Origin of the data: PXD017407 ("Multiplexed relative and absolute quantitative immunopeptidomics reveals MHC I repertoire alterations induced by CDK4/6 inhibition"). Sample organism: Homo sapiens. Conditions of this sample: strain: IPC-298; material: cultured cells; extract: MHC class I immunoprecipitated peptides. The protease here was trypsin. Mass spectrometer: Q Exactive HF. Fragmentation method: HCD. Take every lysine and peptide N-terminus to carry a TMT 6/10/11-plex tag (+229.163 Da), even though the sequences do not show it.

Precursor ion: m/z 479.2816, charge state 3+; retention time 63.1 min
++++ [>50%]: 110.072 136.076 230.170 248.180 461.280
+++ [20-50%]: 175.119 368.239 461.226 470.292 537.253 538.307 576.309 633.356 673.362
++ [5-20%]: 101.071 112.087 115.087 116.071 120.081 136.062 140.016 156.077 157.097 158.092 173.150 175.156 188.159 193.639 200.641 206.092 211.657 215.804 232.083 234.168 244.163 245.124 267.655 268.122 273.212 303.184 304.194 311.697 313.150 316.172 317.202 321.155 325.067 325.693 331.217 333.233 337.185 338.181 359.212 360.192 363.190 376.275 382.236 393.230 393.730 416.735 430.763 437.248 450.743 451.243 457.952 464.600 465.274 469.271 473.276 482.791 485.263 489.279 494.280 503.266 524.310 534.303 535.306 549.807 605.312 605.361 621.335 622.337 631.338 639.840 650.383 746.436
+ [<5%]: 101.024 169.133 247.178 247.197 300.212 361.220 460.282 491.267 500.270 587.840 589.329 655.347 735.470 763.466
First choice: RTYLPSQVSR
Confidence in the match: 90%
Mods: only the fixed ones | Mass error: +5.8 ppm | Backbone bonds with an ion: 9 of 9 | Neutral mass: 1434.823 Da
Peak identities: 101.071 = imm(Q), 112.087 = imm(R-NH3), 136.076 = imm(Y), 158.092 = y1-NH3, 175.119 = y1, 193.639 = b1++, 230.170 = tag ion, 244.163 = b2++, 245.124 = y2-NH3, 313.150 = internal-PSQ, 325.693 = b3++, 337.185 = y6++, 361.220 = y3, 382.236 = b4++, 393.730 = y7++, 430.763 = b5++, 465.274 = b6-H2O++, 470.292 = b2-NH3, 473.276 = parent-H2O+++, 489.279 = y4, 538.307 = b7++, 576.309 = y5, 587.840 = b8++, 633.356 = b3-NH3, 650.383 = b3, 655.347 = y6-H2O, 673.362 = y6, 735.470 = a4, 746.436 = b4-NH3, 763.466 = b4